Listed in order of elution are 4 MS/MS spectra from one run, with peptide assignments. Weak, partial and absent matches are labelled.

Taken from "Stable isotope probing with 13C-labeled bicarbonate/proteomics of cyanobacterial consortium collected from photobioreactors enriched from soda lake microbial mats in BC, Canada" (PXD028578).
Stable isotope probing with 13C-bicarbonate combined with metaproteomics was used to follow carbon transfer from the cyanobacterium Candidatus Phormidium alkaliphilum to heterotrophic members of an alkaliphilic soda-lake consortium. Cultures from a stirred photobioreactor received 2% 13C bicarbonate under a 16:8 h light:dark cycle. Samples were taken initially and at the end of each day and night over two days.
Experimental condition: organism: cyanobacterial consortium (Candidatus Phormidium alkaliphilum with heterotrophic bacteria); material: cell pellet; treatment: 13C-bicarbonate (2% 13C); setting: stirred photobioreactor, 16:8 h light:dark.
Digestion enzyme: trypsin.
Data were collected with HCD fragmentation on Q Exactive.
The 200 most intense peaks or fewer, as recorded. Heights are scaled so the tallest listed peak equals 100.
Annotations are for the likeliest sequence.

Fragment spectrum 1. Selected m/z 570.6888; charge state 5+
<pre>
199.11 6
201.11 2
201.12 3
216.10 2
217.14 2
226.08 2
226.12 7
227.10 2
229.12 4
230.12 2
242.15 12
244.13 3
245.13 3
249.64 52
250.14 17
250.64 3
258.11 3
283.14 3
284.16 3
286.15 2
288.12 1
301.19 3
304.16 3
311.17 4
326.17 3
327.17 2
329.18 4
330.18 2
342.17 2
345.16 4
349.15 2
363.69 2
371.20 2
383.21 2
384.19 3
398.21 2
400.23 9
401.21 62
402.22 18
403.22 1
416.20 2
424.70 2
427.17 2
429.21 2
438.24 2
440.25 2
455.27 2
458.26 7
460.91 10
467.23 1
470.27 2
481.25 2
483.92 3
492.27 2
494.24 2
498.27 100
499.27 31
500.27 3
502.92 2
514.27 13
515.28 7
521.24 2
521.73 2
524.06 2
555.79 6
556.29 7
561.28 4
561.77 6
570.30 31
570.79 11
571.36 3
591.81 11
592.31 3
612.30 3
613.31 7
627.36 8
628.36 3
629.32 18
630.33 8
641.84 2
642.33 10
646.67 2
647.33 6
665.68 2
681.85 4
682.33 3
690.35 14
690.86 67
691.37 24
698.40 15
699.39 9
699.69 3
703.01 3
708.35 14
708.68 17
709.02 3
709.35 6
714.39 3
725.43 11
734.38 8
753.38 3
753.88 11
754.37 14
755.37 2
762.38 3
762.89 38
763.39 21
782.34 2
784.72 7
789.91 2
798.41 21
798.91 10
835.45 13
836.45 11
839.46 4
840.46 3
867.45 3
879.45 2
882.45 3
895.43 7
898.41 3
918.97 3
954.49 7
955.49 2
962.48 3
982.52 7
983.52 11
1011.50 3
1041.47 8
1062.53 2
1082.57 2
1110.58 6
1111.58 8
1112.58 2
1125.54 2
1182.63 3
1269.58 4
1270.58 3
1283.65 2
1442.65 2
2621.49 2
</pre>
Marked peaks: 201.11 y3++, 201.12 b2, 249.64 y4++, 250.14 y4++ isotope, 250.64 y4++ 2nd isotope, 286.15 y2-H2O, 288.12 internal ETG, 304.16 y2, 326.17 internal PID, 363.69 b7++, 383.21 y3-H2O, 384.19 y3-NH3, 401.21 y3, 402.22 y3 isotope, 403.22 y3 2nd isotope, 429.21 internal KEGN, 440.25 b4-H2O, 458.26 b4, 481.25 y4-NH3, 498.27 y4, 499.27 y4 isotope, 500.27 y4 2nd isotope, 612.30 b6-NH3, 629.32 b6, 630.33 b6 isotope, 708.35 b19+++, 708.68 b19+++ isotope, 839.46 b8, 840.46 b8 isotope, 954.49 b9, 955.49 b9 isotope, 1082.57 b10
Hits: {"SLKEGNPIDKPIYNHETGELDPPER selected as M+1": 0.80, "SLKEGNPIDKPIYN[Deamidated]HETGELDPPER": 0.10}
A deamidated peptide is hard to tell from a heavier isotope of the unmodified one.
Neutral mass: 2848.408 Da (M+1 peak)

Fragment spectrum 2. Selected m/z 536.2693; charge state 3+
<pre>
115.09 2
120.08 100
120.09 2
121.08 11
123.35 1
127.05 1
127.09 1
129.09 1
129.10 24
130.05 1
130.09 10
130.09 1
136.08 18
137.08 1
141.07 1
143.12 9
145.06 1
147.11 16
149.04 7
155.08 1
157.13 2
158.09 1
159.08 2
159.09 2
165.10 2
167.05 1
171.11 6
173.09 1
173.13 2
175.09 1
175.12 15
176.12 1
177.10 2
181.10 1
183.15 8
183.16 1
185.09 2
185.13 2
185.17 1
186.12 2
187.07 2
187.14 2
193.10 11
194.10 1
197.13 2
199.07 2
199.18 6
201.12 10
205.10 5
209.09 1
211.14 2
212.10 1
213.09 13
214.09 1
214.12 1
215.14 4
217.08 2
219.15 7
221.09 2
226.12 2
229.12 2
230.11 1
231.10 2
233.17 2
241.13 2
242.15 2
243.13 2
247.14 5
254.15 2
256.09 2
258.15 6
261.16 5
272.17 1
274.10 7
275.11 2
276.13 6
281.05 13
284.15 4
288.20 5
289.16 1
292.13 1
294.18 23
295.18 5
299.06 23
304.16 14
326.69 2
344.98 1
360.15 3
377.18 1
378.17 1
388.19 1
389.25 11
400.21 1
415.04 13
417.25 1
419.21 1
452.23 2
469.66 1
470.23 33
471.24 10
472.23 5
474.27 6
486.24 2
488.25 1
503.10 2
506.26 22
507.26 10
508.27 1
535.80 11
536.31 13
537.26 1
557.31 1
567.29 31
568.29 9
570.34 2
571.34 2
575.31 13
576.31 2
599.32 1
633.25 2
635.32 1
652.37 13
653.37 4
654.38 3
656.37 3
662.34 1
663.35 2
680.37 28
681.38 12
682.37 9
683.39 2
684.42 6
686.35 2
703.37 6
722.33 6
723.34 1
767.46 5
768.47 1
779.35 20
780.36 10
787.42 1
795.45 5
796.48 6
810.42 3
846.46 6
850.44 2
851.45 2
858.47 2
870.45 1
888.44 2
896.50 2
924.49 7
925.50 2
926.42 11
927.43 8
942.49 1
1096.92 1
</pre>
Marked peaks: 120.08 imm F, 121.08 imm F isotope, 127.05 internal GS-H2O, 129.10 y1-H2O, 130.09 y1-NH3, 145.06 internal GS, 147.11 y1, 177.10 internal FG-CO, 183.15 internal PL-CO, 185.09 internal PD-CO, 199.07 internal SE-H2O, 205.10 internal FG, 211.14 internal PL, 213.09 internal PD, 217.08 internal SE, 233.17 internal LF-CO, 241.13 b2-NH3, 256.09 internal GSE-H2O, 261.16 internal LF, 274.10 internal GSE, 275.11 internal GSE isotope, 284.15 b5++, 292.13 internal FGS, 294.18 y2, 295.18 y2 isotope, 360.15 internal PDF, 452.23 b4-H2O, 470.23 b4, 471.24 b4 isotope, 488.25 y4-H2O, 506.26 y4, 507.26 y4 isotope, 508.27 y4 2nd isotope, 567.29 b5, 568.29 b5 isotope, 652.37 a6, 680.37 b6, 681.38 b6 isotope, 682.37 b6 2nd isotope, 722.33 y6, 723.34 y6 isotope, 779.35 y7, 780.36 y7 isotope, 926.42 y8
Hits: {"TRPDPLFGSEPDFK selected as M+1": 0.99}
Bonds covered: 8 of 13
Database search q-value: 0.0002
Neutral mass: 1605.786 Da (M+1 peak)

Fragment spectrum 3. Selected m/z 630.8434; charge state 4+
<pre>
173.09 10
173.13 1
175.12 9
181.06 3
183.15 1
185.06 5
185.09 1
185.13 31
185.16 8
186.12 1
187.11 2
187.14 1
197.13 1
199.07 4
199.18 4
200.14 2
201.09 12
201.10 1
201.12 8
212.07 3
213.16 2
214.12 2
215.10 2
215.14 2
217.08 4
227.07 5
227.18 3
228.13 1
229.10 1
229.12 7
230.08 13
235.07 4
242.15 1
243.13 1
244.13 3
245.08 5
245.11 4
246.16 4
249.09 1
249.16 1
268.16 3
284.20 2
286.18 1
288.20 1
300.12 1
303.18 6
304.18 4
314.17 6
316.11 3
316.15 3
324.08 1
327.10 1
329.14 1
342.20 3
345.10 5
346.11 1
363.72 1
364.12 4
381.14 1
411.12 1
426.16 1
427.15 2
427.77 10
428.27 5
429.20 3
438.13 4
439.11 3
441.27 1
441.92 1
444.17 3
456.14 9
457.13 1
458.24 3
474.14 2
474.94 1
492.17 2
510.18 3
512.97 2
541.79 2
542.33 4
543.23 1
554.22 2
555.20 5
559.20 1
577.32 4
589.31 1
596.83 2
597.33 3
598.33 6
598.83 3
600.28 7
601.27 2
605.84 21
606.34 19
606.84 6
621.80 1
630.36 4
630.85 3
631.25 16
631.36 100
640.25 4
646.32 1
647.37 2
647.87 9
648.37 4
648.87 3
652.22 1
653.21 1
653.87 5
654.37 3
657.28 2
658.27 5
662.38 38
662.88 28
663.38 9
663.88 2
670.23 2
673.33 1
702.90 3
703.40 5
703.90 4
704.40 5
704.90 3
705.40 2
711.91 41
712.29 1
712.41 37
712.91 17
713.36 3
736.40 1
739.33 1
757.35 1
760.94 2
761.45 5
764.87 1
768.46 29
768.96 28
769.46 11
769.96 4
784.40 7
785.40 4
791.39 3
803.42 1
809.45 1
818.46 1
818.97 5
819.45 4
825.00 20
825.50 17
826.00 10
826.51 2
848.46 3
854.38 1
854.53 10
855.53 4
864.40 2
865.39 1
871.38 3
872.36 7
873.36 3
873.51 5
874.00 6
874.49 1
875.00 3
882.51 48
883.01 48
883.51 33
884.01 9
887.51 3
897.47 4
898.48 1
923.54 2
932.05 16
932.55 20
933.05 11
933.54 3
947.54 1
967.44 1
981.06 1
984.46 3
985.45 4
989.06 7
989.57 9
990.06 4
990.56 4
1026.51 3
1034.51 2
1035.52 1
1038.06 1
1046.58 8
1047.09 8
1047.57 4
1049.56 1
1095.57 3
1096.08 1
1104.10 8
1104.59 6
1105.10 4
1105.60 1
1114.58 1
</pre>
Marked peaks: 173.09 internal AE-CO, 185.09 internal SP, 185.13 b2, 185.16 internal LV-CO, 186.12 internal NV-CO, 187.11 internal VD-CO, 199.18 internal LL-CO, 200.14 y2-H2O, 201.09 internal AE, 201.12 y2-NH3, 213.16 internal LV, 214.12 internal NV, 215.10 internal VD, 217.08 internal ED-CO, 227.07 internal ED-H2O, 227.18 internal LL, 228.13 internal NI, 229.12 internal DL, 230.08 internal N[Deamidated]N, 245.08 internal ED, 286.18 a3, 300.12 internal SPD, 314.17 b3, 316.11 internal AED, 329.14 internal N[Deamidated]NV, 342.20 internal DLL, 345.10 internal DN[Deamidated]N, 346.11 internal DN[Deamidated]N isotope, 427.77 y7++, 428.27 y7++ isotope, 429.20 b4, 441.27 internal VDLL, 441.92 y12+++, 444.17 internal DN[Deamidated]NV, 474.14 internal EDN[Deamidated]N, 474.94 y13+++, 542.33 y5, 577.32 y10++, 596.83 y11-H2O++, 597.33 y11-NH3++, 605.84 y11++, 606.34 y11++ isotope, 606.84 y11++ 2nd isotope, 640.25 b6-H2O, 653.87 y12-NH3++, 654.37 y12-NH3++ isotope, 658.27 b6, 662.38 y12++, 662.88 y12++ isotope, 663.38 y12++ 2nd isotope, 663.88 y12++ 3rd isotope, 702.90 y13-H2O++, 703.40 y13-NH3++, 703.90 y13-NH3++ isotope, 704.40 y13-NH3++ 2nd isotope, 704.90 y13-NH3++ 3rd isotope, 711.91 y13++, 712.41 y13++ isotope, 712.91 y13++ 2nd isotope, 736.40 y20+++, 739.33 b7-H2O, 768.46 y14++, 768.96 y14++ isotope, 769.46 y14++ 2nd isotope, 825.00 y15++, 825.50 y15++ isotope, 826.00 y15++ 2nd isotope, 826.51 y15++ 3rd isotope, 854.53 y7, 855.53 y7 isotope, 872.36 b8, 873.36 b8 isotope, 873.51 y16-H2O++, 874.00 y16-NH3++, 882.51 y16++, 883.01 y16++ isotope, 883.51 y16++ 2nd isotope, 884.01 y16++ 3rd isotope, 923.54 y17-NH3++, 932.05 y17++, 932.55 y17++ isotope, 933.05 y17++ 2nd isotope, 933.54 y17++ 3rd isotope, 967.44 b9-H2O, 985.45 b9, 989.06 y18++, 989.57 y18++ isotope, 990.06 y18++ 2nd isotope, 990.56 y18++ 3rd isotope, 1038.06 y19-NH3++, 1046.58 y19++, 1047.09 y19++ isotope, 1095.57 b20++, 1104.10 y20++
Hits: {"LAEDN[Deamidated]NVDLLVLGSPDRRPNIAK": 0.70, "LAEDNNVDLLVLGSPDRRPNIAK selected as M+1": 0.15, "LAEDNN[Deamidated]VDLLVLGSPDRRPNIAK": 0.10}
Neutral mass: 2519.344 Da

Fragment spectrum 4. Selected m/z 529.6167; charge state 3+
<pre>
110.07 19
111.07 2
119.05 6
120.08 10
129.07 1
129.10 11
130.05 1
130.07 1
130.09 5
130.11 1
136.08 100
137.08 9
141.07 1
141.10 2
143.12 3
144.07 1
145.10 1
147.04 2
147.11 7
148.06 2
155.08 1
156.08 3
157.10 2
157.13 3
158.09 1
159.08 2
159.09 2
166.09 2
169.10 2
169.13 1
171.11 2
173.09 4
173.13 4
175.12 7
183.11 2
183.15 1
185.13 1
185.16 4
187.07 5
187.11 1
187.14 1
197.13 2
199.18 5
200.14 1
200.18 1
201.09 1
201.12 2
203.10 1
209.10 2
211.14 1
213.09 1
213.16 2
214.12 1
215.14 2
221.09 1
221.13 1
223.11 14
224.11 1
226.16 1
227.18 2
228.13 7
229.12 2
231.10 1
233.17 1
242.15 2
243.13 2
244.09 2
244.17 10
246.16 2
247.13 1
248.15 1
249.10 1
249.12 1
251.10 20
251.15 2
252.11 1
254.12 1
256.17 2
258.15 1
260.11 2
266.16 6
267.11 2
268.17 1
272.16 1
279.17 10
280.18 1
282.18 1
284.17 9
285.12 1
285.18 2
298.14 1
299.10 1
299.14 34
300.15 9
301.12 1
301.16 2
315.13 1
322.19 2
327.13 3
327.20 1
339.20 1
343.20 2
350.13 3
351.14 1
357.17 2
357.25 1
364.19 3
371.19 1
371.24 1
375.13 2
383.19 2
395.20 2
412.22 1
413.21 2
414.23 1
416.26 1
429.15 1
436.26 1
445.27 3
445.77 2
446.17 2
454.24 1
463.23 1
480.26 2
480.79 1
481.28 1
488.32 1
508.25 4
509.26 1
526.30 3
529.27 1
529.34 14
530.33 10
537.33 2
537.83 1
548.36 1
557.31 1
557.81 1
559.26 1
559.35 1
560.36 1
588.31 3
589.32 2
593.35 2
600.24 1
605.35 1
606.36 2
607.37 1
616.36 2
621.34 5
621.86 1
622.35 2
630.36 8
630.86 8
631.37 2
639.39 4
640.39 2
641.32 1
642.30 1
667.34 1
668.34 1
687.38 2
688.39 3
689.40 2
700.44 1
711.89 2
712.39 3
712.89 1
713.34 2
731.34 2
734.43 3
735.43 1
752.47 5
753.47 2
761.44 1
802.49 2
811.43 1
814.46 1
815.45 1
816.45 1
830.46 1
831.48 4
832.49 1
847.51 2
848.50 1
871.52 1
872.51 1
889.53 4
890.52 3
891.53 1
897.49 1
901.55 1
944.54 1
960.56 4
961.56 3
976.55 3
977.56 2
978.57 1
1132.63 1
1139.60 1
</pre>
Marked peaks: 110.07 imm H, 111.07 imm H isotope, 129.10 y1-H2O, 130.09 y1-NH3, 136.08 imm Y, 137.08 imm Y isotope, 147.11 y1, 157.13 internal LA-CO, 159.08 internal GE-CO, 185.13 internal LA, 187.07 internal GE, 199.18 internal LL-CO, 200.18 internal LL-CO isotope, 209.10 internal AH, 215.14 internal EL-CO, 221.09 internal YG, 227.18 internal LL, 243.13 internal EL, 249.10 internal EH-H2O, 251.15 internal HL, 266.16 y2-H2O, 267.11 internal EH, 284.17 y2, 285.18 y2 isotope, 299.14 a2, 322.19 internal LAH, 327.13 b2, 350.13 internal YGE, 351.14 internal YGE isotope, 371.19 internal GELA, 395.20 y3-H2O, 413.21 y3, 436.26 y7-H2O++, 445.27 y7++, 445.77 y7++ isotope, 480.79 y8++, 526.30 y4, 537.33 y9++, 537.83 y9++ isotope, 630.36 y11++, 630.86 y11++ isotope, 631.37 y11++ 2nd isotope, 639.39 y5, 640.39 y5 isotope, 711.89 y12++, 712.39 y12++ isotope, 712.89 y12++ 2nd isotope, 752.47 y6, 753.47 y6 isotope, 871.52 y7-H2O, 889.53 y7, 890.52 y7 isotope, 891.53 y7 2nd isotope, 960.56 y8, 961.56 y8 isotope
Hits: {"YYGELAHLLLEHK selected as M+1": 0.99}
Bonds covered: 11 of 12
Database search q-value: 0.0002
Neutral mass: 1585.828 Da (M+1 peak)